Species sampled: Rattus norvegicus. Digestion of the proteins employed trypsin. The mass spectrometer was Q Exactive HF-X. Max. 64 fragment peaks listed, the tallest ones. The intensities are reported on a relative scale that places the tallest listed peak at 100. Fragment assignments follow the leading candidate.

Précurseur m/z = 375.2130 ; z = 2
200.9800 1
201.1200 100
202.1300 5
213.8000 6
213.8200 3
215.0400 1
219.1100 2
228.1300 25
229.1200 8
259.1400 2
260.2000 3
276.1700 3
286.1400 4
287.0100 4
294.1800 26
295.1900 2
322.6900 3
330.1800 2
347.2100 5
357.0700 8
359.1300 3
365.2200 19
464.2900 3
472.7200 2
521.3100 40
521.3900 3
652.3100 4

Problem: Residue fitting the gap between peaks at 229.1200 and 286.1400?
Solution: The residue mass of glycine (G) is 57.0215, which matches the gap of 57.0200.

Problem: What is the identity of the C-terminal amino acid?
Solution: Residue: lysine (K).

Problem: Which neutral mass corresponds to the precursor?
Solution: 748.411 Da; that is (m/z − 1.00728) times 2.

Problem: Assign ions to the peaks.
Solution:
201.12	a2
229.12	b2
276.17	y2-18
286.14	b3
294.18	y2
347.21	y3-18
365.22	y3
464.29	y4
521.31	y5

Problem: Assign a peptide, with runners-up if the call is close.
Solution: DLGVAFK
Match confidence: 95%

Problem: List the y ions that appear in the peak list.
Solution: y2, y3, y4 and y5.

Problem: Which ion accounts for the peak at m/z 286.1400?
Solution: Peak at m/z 286.1400, assigned b3: the first 3 residues (DLG), charge 1+.